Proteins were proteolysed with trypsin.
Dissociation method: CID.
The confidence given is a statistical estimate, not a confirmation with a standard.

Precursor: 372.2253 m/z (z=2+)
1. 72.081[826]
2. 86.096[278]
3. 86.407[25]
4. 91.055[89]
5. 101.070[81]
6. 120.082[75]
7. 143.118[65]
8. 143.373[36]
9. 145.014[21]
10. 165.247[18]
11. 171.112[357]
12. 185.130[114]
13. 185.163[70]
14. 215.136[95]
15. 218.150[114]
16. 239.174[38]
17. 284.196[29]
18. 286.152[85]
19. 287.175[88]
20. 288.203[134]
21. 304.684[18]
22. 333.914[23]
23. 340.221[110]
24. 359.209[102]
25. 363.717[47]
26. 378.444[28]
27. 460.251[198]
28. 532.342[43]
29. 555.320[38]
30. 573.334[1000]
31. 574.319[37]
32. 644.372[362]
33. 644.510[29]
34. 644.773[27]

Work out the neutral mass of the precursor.
The value is 742.436 Da, the product of (m/z − 1.00728) and 2.

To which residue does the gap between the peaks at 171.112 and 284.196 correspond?
The step is 113.084; leucine or isoleucine (L/I) has residue mass 113.084 and matches it.

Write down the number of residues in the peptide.
It has 7 residues.

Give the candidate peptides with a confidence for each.
VALTSPR (prob. 95%)

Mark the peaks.
460.251 y(4)
573.334 y(5) +L
644.372 y(6) +A
171.112 b(2) +VA
284.196 b(3) +L
555.320 y(5)-H2O
143.118 a(2)
72.081 immonium V
86.096 immonium L/I